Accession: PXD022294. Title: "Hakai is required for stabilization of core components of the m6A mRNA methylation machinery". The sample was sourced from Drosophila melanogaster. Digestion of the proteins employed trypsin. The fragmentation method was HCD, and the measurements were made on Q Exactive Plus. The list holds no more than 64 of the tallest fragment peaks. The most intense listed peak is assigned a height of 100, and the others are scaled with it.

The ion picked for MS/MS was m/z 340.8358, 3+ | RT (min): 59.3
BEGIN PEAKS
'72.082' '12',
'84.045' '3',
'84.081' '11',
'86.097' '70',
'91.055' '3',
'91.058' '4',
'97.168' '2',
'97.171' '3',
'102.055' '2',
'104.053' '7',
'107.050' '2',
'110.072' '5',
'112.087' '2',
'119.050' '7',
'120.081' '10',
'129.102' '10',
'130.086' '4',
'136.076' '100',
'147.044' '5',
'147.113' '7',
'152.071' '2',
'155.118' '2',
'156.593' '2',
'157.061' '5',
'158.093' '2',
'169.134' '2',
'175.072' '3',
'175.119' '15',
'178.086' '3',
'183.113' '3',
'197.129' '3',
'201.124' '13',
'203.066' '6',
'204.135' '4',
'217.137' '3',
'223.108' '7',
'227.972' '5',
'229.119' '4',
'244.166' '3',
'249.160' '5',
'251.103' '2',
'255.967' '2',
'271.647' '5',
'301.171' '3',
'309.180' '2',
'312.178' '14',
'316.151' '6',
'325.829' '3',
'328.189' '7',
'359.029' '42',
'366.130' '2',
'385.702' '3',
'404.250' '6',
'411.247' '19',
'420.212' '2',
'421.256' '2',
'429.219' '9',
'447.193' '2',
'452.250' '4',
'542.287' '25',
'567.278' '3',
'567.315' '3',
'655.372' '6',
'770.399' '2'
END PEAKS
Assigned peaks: 72.082 [Imm-V]; 86.097 [Imm-L/I]; 104.053 [Imm-M]; 110.072 [Imm-H]; 112.087 [Imm-R-NH3]; 136.076 [Imm-Y]; 156.593 [y2++]; 158.093 [y1-NH3]; 175.072 [SD-CO internal]; 175.119 [y1]; 201.124 [DI-CO internal]; 203.066 [SD internal]; 223.108 [a2]; 229.119 [DI internal]; 251.103 [b2]; 271.647 [y4++]; 312.178 [y2]; 316.151 [SDI internal]; 328.189 [y5++]; 366.130 [b3]; 385.702 [y6++]; 411.247 [y3]; 420.212 [y7-H2O++]; 429.219 [y7++]; 447.193 [SDIM internal]; 542.287 [y4]; 655.372 [y5]; 770.399 [y6]
Match: YSDIMVHR
Posterior probability: 99%
Mods: none
Theoretical neutral mass: 1019.4859 Da
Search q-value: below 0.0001